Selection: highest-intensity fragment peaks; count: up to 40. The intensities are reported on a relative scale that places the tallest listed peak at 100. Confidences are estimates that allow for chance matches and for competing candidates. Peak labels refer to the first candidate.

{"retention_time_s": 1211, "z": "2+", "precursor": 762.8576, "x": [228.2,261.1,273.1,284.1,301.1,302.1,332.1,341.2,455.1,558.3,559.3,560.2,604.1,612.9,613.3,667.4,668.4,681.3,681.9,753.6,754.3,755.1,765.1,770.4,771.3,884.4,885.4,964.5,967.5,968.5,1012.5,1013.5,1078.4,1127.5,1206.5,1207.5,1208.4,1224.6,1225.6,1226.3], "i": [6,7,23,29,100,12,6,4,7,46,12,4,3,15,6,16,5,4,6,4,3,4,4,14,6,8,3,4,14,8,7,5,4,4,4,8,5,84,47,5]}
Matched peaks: [(261.1, "y2"), (273.1, "a2"), (284.1, "b2-NH3"), (301.1, "b2"), (332.1, "y3"), (558.3, "y5"), (559.3, "y5 M+1"), (612.9, "y11²⁺"), (613.3, "a5"), (770.4, "y7"), (771.3, "y7 M+1"), (884.4, "y8"), (885.4, "y8 M+1"), (967.5, "b8"), (968.5, "b8 M+1"), (1012.5, "y9"), (1013.5, "y9 M+1"), (1127.5, "y10"), (1206.5, "y11-H2O"), (1207.5, "y11-NH3"), (1208.4, "y11-NH3 M+1"), (1224.6, "y11"), (1225.6, "y11 M+1")]
ID: YHPDKNPDPEANK (0.99)
Modifications: none
Formula: C66H97N19O23
Monoisotopic mass: 1523.7005 Da
Mass error: +0.1 ppm
Intensity explained: 83%
Cleavages seen: 8 of 12
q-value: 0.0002
Measured neutral mass: 1523.701 Da
Termini: one end was not made by the enzyme

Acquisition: Organism: Arabidopsis thaliana. Recorded for this sample: genotype: DCS6 overexpression (YFP tag); treatment: immunoprecipitation bait DCS6 (YFP tag). The protein sample was treated with trypsin for digestion. MS instrument: Orbitrap Fusion | fragmentation: HCD. Fragment tolerance: 0.5 m/z.